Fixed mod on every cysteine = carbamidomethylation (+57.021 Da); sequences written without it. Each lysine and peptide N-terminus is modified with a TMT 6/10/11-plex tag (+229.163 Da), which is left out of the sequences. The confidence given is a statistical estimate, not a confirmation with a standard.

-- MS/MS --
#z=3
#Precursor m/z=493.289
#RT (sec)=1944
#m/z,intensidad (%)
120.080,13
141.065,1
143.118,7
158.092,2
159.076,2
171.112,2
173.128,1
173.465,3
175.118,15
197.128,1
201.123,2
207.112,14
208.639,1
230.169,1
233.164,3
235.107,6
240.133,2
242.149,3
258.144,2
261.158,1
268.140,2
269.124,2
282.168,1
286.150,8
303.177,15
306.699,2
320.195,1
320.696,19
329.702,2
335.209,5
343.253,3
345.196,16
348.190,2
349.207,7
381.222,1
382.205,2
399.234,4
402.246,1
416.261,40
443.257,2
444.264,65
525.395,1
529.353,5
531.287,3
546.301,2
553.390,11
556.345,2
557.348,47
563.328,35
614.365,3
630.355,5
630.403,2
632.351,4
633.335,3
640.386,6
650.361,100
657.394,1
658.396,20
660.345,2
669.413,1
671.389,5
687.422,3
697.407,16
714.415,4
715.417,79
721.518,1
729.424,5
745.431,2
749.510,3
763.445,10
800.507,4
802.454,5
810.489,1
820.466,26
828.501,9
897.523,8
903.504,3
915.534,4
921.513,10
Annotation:
175.12: y1+ +R
303.18: y2+ +Q
416.26: y3+ +L
563.33: y4+ +F
282.17: y4++
650.36: y5+ +S
763.45: y6+ +L
820.47: y7+ +G
921.51: y8+ +T
345.20: b1+ +D
444.26: b2+ +V
557.35: b3+ +L
658.40: b4+ +T
715.42: b5+ +G
828.50: b6+ +L
915.53: b7+ +S
158.09: y1-NH3+
286.15: y2-NH3+
399.23: y3-NH3+
546.30: y4-NH3+
632.35: y5-H2O+
633.34: y5-NH3+
745.43: y6-H2O+
802.45: y7-H2O+
903.50: y8-H2O+
640.39: b4-H2O+
697.41: b5-H2O+
810.49: b6-H2O+
897.52: b7-H2O+
529.35: a3+
630.40: a4+
687.42: a5+
800.51: a6+
141.07: TG-H2O internal
143.12: GL-CO internal
159.08: TG internal
171.11: GL internal
173.13: LS-CO internal
201.12: LS internal
207.11: SF-CO internal
233.16: FL-CO internal
235.11: SF internal
240.13: GLS-H2O internal
242.15: LQ internal
258.14: GLS internal
261.16: FL internal
348.19: LSF internal
120.08: F immonium
230.17: cleaved tag
Leading candidate: DVLTGLSFLQR
Posterior probability: 0.99
Other candidates: nothing close
Molecular formula: C64[13C]4H113N16[15N]O19 | Calculated mass: 1476.8503 Da | Protein match: Kynurenine formamidase (CTHT_0015770, G0S228) | Position in protein: 176-186 | Species: Chaetomium thermophilum | Residues the ladder does not order: none

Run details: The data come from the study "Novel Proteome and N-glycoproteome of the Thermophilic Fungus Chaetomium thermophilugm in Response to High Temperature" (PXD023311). In terms of species, the sample is from Thermochaetoides thermophila. The proteins underwent trypsin digestion. Recorded with HCD fragmentation (instrument: Q Exactive Plus).